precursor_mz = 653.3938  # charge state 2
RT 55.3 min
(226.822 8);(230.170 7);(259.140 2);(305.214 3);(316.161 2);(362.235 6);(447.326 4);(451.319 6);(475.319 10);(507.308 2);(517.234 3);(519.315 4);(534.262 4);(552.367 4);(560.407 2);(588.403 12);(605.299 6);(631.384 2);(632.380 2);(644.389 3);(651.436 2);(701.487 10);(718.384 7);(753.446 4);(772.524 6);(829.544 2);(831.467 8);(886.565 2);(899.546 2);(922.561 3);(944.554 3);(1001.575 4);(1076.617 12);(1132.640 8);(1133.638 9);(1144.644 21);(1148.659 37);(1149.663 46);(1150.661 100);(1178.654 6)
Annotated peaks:
- y6, 534.262
- y7 +A, 605.299
- y8 +L, 718.384
- y9 +I, 831.467
- y10 +I, 944.554
- b1 +(tmtpro)-G, 362.235
- b2 +I, 475.319
- b3 +I, 588.403
- b4 +L, 701.487
- b5 +A, 772.524
- b6 +G, 829.544
- b7 +G, 886.565
- y2-NH3, 259.140
- y3-NH3, 316.161
- y6-NH3, 517.234
- a2, 447.326
- a3, 560.407
- parent-H2O++, 644.389
- tag ion, 305.214
ID: (tmtpro)-GIILAGGSGTR
P(correct): 99%
Modifications: a TMTpro tag on the N-terminus
Calculated monoisotopic mass: 1304.7737 Da
Mass error: -0.5 ppm
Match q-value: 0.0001
Neutral mass: 1304.773 Da

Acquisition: Digestion: trypsin. The measurements were made on Orbitrap Fusion Lumos.